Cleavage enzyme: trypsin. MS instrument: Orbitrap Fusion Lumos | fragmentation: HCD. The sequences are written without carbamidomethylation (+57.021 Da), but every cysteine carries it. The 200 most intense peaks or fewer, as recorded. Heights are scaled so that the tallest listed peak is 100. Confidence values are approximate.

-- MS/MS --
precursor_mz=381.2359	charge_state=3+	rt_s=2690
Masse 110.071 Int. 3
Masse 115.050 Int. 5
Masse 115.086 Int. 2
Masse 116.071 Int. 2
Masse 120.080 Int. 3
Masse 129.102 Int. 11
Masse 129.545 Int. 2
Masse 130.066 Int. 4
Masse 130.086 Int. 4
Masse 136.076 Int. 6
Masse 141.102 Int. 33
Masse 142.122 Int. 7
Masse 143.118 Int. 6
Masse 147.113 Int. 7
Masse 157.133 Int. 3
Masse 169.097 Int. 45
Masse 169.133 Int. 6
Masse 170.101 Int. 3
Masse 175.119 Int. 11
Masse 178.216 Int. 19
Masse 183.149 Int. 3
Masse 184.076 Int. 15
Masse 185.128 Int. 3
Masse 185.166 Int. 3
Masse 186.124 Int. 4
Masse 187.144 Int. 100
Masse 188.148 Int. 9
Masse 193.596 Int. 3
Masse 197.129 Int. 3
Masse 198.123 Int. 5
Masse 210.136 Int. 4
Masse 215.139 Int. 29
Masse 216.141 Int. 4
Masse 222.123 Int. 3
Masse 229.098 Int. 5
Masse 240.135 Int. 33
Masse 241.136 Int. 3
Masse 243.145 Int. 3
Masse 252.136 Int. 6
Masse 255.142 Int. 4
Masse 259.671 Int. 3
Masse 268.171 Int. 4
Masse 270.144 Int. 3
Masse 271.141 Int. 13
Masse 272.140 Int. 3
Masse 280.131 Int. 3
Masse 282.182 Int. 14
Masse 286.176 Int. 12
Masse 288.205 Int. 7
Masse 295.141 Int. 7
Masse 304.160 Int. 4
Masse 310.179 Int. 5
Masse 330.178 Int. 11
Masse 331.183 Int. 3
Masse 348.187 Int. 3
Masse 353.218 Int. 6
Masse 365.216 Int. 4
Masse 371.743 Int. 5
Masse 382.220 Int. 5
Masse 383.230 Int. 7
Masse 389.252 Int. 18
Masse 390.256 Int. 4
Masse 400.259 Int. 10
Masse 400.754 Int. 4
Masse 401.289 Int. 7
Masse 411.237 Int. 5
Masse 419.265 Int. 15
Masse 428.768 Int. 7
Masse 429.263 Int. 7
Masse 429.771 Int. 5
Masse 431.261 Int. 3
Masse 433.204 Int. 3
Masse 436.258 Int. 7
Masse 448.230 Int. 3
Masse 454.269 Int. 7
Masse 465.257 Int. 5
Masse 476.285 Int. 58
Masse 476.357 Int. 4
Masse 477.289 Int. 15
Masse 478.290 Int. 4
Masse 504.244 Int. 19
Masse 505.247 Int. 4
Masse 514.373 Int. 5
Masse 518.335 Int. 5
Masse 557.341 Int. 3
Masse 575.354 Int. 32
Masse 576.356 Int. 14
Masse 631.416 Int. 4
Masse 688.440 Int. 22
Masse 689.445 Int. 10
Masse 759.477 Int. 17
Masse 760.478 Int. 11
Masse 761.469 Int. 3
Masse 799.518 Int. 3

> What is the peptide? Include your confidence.
TIAPALVSK(+114.04)K - 99%

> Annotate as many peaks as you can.
y1-H2O at 129.10, y1-NH3 at 130.09, internal-AP-CO at 141.10, y1 at 147.11, internal-IA-CO at 157.13, internal-AP at 169.10, internal-AP iso1 at 170.10, internal-IA at 185.13, a2 at 187.14, a2 iso1 at 188.15, b2-H2O at 197.13, b2 at 215.14, b2 iso1 at 216.14, internal-APA at 240.14, internal-APA iso1 at 241.14, b3-H2O at 268.17, internal-IAP at 282.18, b3 at 286.18, internal-SK(+114.04) at 330.18, internal-SK(+114.04) iso1 at 331.18, internal-IAPA at 353.22, b4-H2O at 365.22, b4 at 383.23, y2 at 389.25, y2 iso1 at 390.26, y7++ at 428.77, b5-H2O at 436.26, b5 at 454.27, y3 at 476.29, y3 iso1 at 477.29, y3 iso2 at 478.29, y4-H2O at 557.34, y4 at 575.35, y4 iso1 at 576.36, y5 at 688.44, y5 iso1 at 689.45, y6 at 759.48, y6 iso1 at 760.48

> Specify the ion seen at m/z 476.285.
What appears at m/z 476.285 is y3, namely the last 3 residues (SKK), charge 1+.

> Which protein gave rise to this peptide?
Alpha-enolase (ENO1, P06733), residues 72 to 81.